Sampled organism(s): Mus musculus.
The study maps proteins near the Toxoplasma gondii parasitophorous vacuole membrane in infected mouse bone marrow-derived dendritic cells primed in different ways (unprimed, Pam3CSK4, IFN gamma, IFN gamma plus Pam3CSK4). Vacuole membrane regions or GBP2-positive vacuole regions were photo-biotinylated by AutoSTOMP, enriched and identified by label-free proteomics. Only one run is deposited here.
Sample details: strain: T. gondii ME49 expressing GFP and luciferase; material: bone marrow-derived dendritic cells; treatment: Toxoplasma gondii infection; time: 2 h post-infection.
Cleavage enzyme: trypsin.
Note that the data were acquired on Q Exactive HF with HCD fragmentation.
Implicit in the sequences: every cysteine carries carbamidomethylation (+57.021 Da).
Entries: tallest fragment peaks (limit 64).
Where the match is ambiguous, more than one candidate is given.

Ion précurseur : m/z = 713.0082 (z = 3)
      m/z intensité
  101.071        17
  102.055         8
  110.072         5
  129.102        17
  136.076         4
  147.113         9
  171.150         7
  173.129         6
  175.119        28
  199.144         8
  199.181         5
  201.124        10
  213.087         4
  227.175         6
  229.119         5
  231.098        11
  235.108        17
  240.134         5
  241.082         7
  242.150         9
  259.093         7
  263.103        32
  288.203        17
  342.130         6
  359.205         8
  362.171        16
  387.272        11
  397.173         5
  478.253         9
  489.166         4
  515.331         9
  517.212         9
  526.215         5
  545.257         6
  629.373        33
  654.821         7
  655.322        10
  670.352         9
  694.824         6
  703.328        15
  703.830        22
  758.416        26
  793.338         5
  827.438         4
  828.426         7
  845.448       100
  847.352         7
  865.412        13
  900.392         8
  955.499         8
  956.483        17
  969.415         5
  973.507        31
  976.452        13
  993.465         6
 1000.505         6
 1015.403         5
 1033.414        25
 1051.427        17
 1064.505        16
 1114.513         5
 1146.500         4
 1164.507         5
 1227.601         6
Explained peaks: 101.071 (imm Q), 102.055 (a1), 175.119 (y1), 201.124 (int DL-CO), 229.119 (int DL), 231.098 (a2), 241.082 (b2-H2O), 242.150 (int LQ), 259.093 (b2), 288.203 (y2), 342.130 (b3-H2O), 387.272 (y3), 478.253 (y8-H2O^2), 489.166 (b4-H2O), 515.331 (y4), 517.212 (b9-H2O^2), 526.215 (b9^2), 629.373 (y5), 758.416 (y6), 827.438 (y7-H2O), 828.426 (y7-NH3), 845.448 (y7), 847.352 (b7-H2O), 955.499 (y8-H2O), 956.483 (y8-NH3), 973.507 (y8), 1033.414 (b9-H2O), 1051.427 (b9), 1146.500 (b10-H2O), 1164.507 (b10)
Top hit: EETM(ox)KTEADLQSENQVLR
Match confidence: 99%
Lower-ranked matches: none in contention
PTMs: oxidation on M4 | Elemental formula: C86H145N25O36S | Mass error: +1.1 ppm | Source protein: [F-actin]-monooxygenase MICAL1 (Mical1, Q8VDP3) | Protein's organism: Mus musculus | Measured neutral mass: 2136.003 Da